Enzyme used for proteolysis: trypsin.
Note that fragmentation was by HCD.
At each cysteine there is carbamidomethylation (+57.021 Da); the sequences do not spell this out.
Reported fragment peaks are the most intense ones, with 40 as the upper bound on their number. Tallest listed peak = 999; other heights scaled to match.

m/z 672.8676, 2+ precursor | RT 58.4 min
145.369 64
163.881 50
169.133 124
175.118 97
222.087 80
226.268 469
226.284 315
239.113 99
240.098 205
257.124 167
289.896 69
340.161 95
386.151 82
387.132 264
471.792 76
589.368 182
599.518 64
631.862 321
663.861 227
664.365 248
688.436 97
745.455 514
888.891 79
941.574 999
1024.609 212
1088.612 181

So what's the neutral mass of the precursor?
It is 1343.721 Da, since (m/z − 1.00728) × 2 gives that value.

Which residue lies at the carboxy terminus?
Arginine (R)

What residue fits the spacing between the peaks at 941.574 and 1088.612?
The gap comes to 147.038. The residue that fits is methionine (M) with oxidation, residue mass 147.035.

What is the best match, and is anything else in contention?
QQM(ox)PVGVTVTLR
How sure: confident

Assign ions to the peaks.
y9 = 941.57, y7 = 745.46, b3-NH3 = 387.13, p-H2O^2 13C = 664.37, p-H2O^2 = 663.86, y10-CH4SO = 1024.61, b2-NH3 = 240.10, y5 = 589.37, y10 = 1088.61, b2 = 257.12, b2-H2O = 239.11, y6 = 688.44, y1 = 175.12, b3-CH4SO = 340.16, b3-H2O = 386.15